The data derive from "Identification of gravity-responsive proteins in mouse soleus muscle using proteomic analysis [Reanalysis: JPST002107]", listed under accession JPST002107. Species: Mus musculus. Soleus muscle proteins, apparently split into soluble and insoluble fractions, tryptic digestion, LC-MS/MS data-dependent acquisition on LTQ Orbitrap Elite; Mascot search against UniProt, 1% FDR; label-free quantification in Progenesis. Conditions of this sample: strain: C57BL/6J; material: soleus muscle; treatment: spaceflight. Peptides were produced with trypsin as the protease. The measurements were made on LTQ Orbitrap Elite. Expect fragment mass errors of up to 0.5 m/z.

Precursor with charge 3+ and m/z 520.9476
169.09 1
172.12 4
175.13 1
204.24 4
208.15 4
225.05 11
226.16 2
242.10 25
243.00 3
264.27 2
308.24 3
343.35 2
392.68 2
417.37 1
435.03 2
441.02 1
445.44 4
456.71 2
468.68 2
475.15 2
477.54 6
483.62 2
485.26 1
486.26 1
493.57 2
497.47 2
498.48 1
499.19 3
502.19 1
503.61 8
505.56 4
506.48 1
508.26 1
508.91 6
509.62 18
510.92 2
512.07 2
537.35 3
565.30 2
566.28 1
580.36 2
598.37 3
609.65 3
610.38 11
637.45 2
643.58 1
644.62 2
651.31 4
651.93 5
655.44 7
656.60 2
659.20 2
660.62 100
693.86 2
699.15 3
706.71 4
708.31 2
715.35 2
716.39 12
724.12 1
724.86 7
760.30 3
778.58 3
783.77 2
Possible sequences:
  LQTC[+57.0215]C[+57.0215]DKPLLK[+57.0215]K, 55%
  LQTC[+57.0215]C[+57.0215]DKPLLKK[+57.0215], 10%
  LQTC[+57.0215]C[+57.0215]DK[+57.0215]PLLKK, 5%
Precursor neutral mass: 1559.821 Da
Peak labels (first sequence): 660.62 -> y10++; 242.10 -> b2; 225.05 -> b2-NH3; 655.44 -> y5; 445.44 -> y3; 778.58 -> b6; 343.35 -> b3; 783.77 -> y6; 656.60 -> y5 13C